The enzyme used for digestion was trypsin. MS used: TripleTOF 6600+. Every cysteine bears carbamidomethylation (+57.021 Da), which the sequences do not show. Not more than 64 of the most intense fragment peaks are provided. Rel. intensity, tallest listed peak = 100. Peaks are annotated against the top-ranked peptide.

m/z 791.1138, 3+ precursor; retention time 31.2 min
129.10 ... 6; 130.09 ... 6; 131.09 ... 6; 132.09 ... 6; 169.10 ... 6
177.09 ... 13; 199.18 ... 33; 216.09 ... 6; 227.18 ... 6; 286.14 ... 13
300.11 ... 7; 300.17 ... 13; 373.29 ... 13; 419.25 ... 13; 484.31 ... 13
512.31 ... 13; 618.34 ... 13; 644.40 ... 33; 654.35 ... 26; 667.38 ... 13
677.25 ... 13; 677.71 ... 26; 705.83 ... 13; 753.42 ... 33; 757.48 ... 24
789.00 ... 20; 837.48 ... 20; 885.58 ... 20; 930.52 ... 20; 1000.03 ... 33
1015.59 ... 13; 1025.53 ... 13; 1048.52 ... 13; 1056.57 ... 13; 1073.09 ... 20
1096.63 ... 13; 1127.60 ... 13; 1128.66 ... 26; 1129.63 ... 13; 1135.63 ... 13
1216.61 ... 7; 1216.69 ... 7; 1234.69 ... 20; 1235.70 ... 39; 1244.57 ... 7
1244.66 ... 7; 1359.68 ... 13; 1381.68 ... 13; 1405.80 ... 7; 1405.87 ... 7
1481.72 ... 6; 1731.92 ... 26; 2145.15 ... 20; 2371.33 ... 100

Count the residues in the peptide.
Residues: 22.

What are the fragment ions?
y3	373.29
y6	644.40
y7	757.48
y8	885.58
y10	1128.66
y16	1731.92
y17^2	930.52
y19^2	1015.59
y20	2145.15
y20^2	1073.09
y21^2	1129.63
y21^3	753.42
b2	227.18
b5	512.31
b19^2	1000.03
b20^2	1056.57
a2	199.18
parent	2371.33

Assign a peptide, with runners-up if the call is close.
{"ILDAVKAEAANFDQKLGVDIIK": 0.99}